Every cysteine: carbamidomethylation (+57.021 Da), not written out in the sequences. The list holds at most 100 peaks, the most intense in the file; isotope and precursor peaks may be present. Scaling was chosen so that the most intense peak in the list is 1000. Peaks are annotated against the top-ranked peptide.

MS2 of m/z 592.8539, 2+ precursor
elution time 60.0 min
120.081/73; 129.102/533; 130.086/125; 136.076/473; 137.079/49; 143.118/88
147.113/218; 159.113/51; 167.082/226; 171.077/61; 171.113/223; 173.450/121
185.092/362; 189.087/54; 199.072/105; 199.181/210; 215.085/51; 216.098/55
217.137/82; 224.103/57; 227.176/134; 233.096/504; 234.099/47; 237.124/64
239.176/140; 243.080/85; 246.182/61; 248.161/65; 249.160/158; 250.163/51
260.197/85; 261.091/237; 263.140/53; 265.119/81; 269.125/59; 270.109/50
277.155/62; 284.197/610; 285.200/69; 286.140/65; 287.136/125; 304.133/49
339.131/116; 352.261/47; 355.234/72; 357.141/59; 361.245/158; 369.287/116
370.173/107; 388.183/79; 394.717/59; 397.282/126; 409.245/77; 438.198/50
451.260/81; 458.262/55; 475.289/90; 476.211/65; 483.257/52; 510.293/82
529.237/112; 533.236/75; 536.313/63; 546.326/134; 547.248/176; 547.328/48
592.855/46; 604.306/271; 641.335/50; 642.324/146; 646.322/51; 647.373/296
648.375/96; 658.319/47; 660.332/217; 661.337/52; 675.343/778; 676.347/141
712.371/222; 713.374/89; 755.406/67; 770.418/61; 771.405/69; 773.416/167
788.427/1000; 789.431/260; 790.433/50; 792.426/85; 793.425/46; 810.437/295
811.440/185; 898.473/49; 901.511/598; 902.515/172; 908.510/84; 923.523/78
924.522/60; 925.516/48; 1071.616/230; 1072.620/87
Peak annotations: y1 at 147.113; y5 at 604.306; y6 at 675.343; y7 at 788.427; y7 2+ at 394.717; y8 at 901.511; y8 2+ at 451.260; y10 at 1071.616; y10 2+ at 536.313; b2 at 171.113; b3 at 284.197; b4 at 397.282; y1-H2O at 129.102; y1-NH3 at 130.086; y6-NH3 at 658.319; y7-H2O at 770.418; y7-NH3 at 771.405; a2 at 143.118; a4 at 369.287; precursor 2+ at 592.855; int(ILAG) at 355.234; b3 isotope at 285.200; y6 isotope at 676.347; y7 isotope at 789.431; y7 2nd isotope at 790.433; y8 isotope at 902.515; y10 isotope at 1072.620
ID: IGIILAGREDK (0.99)
Molecular formula: C52H93N15O16 | Theoretical neutral mass: 1183.6925 Da | Precursor mass error: +0.7 ppm | Protein match: Phenylalanine--tRNA ligase beta subunit (pheT, D5RE82) | Position in protein: 594-604 | Protein's organism: Fusobacterium nucleatum | Observed mass: 1183.693 Da
Another precursor seems to contribute: EMIYTANTIK/2 at m/z 592.30, with y2 at 260.197; b2 at 261.091; y3 at 361.245; y4 at 475.289; y5 at 546.326; y6 at 647.373; y7 at 810.437; y8 at 923.523

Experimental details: Sample from Fusobacterium nucleatum subsp. nucleatum ATCC 23726. Experimental condition: strain: ATCC 23726; material: cells; genome: NZ_CP028109.1. Enzymatic digestion was performed using trypsin. Instrument = Orbitrap Fusion; fragmentation = HCD.